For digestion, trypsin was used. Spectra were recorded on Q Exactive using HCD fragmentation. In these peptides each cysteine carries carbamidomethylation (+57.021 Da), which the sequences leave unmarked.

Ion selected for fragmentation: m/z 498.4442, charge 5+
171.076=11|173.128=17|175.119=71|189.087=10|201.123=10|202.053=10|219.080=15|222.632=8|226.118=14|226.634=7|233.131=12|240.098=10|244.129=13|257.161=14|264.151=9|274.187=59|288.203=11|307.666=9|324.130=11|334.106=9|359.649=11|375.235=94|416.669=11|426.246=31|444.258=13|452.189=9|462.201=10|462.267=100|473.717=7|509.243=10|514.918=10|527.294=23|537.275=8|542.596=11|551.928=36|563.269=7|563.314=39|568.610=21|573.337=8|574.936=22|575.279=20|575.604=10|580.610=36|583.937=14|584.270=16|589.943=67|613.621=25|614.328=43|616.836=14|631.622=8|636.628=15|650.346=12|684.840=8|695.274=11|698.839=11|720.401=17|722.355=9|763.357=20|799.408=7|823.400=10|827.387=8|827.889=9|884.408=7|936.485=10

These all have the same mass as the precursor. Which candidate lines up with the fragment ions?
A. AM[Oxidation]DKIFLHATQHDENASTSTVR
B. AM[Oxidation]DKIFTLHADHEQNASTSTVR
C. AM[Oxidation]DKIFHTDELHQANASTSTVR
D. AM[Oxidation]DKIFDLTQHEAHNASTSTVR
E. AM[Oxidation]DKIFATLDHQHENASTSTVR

Answer B: AM[Oxidation]DKIFTLHADHEQNASTSTVR.

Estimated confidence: 99%
Labelled peaks:
175.119 y1
274.187 y2
375.235 y3
462.267 y4
563.314 y5
650.346 y6
219.080 b2
334.106 b3
462.201 b4
722.355 b6
823.400 b7
936.485 b8
537.275 b9 2+
698.839 b12 2+
763.357 b13 2+
509.243 b13 3+
827.387 b14 2+
551.928 b14 3+
884.408 b15 2+
589.943 b15 3+
613.621 b16 3+
257.161 y2-NH3
444.258 y4-H2O
222.632 y4-H2O 2+
171.076 internal ST-H2O
173.128 internal TV-CO
189.087 internal ST
201.123 internal TV
244.129 internal DK
324.130 internal HAD
827.889 b14 2+ isotope